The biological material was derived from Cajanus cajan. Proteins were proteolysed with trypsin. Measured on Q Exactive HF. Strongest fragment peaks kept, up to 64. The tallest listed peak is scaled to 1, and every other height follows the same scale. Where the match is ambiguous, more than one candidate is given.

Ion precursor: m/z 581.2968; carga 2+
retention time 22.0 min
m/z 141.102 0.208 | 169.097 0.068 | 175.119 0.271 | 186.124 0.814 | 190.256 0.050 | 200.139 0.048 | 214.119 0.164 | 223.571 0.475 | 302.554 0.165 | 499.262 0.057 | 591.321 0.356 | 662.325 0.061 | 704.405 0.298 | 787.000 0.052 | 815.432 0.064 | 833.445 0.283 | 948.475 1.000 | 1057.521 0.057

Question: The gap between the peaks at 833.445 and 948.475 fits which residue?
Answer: A difference of 115.030 is observed; it matches aspartate (D), residue mass 115.027.

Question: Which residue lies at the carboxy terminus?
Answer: R, that is, arginine.

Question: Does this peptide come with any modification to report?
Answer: Nope.

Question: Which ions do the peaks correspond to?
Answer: [(175.12, "y(1)+"), (591.32, "y(5)+"), (704.41, "y(6)+"), (833.45, "y(7)+"), (948.48, "y(8)+"), (214.12, "b(2)+"), (815.43, "y(7)-H2O+"), (186.12, "a(2)+")]

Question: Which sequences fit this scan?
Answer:
  NVDELSNSKR	99%

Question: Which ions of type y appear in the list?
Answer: y1, y5, y6, y7 and y8.

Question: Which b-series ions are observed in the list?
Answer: b2.

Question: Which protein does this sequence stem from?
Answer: Methionine aminopeptidase (KK1_013166, A0A151TIG9), residues 64 to 73.

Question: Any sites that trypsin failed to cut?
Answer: The missed-cleavage count is 1, with no cut after K9.